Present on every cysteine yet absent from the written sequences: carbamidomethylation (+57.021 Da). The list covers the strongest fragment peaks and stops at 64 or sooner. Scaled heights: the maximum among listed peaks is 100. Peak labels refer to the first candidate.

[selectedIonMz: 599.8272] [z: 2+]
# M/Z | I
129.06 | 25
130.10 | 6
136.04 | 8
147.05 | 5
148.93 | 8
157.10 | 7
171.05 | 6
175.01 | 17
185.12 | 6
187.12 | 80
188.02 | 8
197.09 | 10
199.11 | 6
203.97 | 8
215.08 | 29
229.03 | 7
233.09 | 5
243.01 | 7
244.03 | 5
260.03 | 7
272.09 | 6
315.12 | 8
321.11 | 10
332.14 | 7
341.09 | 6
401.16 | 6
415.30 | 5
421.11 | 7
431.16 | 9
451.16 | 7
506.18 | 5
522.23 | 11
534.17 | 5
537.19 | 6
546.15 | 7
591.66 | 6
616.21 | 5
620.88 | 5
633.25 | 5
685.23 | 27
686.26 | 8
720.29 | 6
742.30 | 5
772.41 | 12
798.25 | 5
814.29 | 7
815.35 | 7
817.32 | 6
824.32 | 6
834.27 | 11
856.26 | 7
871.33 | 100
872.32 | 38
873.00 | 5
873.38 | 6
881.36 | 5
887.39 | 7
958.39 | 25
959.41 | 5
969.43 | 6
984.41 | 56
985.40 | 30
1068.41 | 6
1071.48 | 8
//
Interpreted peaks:
175.01 y1
451.16 y3
522.23 y4
685.23 y5
814.29 y6
871.33 y7
984.41 y8
215.08 b2
157.10 y1-H2O
321.11 y2-NH3
197.09 b2-H2O
187.12 a2
720.29 a7
136.04 immonium Y
686.26 y5 M+1
872.32 y7 M+1
985.40 y8 M+1
Possible sequences:
1. TLIGEYAIYR: very high, 99%
PTMs: none
Molecular formula: C56H87N13O16
Mass error: +0.4 ppm
Share of listed intensity explained: 57%
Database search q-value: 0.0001
From protein: DSH-like (Tery_3461, Q10YX1)
Residues: 49-58
Precursor neutral mass: 1197.640 Da
Order not shown by the fragments: T1-L2, I8-Y9

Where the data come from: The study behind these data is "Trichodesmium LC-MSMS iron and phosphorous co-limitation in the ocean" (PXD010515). This one is from Trichodesmium erythraeum IMS101. Recorded for this sample: strain: IMS101. Cleaved with trypsin. The instrument in this experiment was Orbitrap Fusion. Low-resolution MS/MS; allow 0.5 m/z on fragment masses.